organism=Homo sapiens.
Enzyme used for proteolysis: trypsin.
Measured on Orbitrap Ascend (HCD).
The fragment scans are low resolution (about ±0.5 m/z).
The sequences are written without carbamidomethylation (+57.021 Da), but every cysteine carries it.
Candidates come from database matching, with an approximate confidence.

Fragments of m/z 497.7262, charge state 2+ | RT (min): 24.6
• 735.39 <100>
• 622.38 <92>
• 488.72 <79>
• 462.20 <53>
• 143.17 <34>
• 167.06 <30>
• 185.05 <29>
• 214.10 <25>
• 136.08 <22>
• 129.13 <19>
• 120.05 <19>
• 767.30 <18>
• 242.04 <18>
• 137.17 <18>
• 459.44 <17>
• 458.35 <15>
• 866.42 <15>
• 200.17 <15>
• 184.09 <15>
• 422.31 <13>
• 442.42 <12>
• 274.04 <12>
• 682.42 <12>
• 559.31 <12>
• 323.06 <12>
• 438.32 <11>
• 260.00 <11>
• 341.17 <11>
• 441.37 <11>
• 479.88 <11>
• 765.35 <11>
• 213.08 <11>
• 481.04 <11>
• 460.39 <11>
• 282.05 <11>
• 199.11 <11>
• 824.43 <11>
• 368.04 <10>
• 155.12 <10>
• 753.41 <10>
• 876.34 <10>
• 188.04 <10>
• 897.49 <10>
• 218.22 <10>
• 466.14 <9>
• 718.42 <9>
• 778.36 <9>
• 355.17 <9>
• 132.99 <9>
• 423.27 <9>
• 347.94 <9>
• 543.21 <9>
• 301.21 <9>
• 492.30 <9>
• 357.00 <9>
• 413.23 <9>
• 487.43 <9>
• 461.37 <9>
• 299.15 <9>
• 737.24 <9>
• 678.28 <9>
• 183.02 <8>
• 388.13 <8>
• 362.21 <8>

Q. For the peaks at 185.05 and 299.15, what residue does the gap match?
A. Subtraction gives 114.10, which matches the residue mass of asparagine (N) (114.04).

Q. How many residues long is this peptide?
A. The peptide has 7 residues.

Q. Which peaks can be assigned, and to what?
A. 185.05 (y1 +R[Label:13C(6)15N(4)]), 299.15 (y2 +N), 462.20 (y3 +Y), 622.38 (y4 +C), 735.39 (y5 +L), 866.42 (y6 +M), 260.00 (b2 +QM), 167.06 (y1-H2O), 242.04 (b2-H2O), 355.17 (b3-H2O), 678.28 (b5-H2O), 488.72 (precursor-H2O++), 136.08 (immonium Y)

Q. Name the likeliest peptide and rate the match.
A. QMLCYNR[Label:13C(6)15N(4)]
Reliability: near certain, 99%

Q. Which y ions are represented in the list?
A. y1, y2, y3, y4, y5 and y6.

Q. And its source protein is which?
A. Mitochondrial-processing peptidase subunit beta (PMPCB, O75439), residues 425 to 431.

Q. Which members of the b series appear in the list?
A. b2.

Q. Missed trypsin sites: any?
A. None present.